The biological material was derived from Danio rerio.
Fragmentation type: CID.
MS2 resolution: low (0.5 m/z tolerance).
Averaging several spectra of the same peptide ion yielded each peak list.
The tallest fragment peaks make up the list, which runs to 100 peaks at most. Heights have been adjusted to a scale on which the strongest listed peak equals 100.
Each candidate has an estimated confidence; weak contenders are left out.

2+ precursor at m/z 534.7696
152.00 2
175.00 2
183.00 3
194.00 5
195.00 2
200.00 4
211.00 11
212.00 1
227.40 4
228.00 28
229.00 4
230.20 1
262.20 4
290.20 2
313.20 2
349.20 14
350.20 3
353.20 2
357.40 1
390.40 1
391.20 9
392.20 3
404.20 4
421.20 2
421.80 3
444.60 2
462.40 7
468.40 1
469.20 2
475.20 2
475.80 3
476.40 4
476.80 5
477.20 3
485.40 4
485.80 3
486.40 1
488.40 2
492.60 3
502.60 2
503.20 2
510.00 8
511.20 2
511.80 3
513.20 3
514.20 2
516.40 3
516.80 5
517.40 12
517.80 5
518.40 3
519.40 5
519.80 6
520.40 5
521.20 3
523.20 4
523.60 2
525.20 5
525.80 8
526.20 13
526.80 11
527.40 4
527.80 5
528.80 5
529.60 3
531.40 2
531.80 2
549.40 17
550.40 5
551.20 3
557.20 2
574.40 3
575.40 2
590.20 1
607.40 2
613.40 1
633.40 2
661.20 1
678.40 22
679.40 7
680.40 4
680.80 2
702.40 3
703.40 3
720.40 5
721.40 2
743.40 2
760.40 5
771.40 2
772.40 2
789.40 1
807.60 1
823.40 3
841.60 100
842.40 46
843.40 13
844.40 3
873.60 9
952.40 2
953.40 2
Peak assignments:
211.00,b2-NH3
228.00,b2
262.20,y2
349.20,y3
350.20,y3 iso1
391.20,b3
392.20,b3 iso1
462.40,y4
503.20,b4-NH3
525.80,prec-H2O++
531.40,y5-H2O
549.40,y5
550.40,y5 iso1
678.40,y6
679.40,y6 iso1
702.40,b6-H2O
720.40,b6
721.40,b6 iso1
823.40,y7-H2O
841.60,y7
842.40,y7 iso1
Peptide call: VQYESLSSR, 0.99
Chemical formula: C45H73N13O17
Monoisotopic mass: 1067.5247 Da
Matched intensity: 53%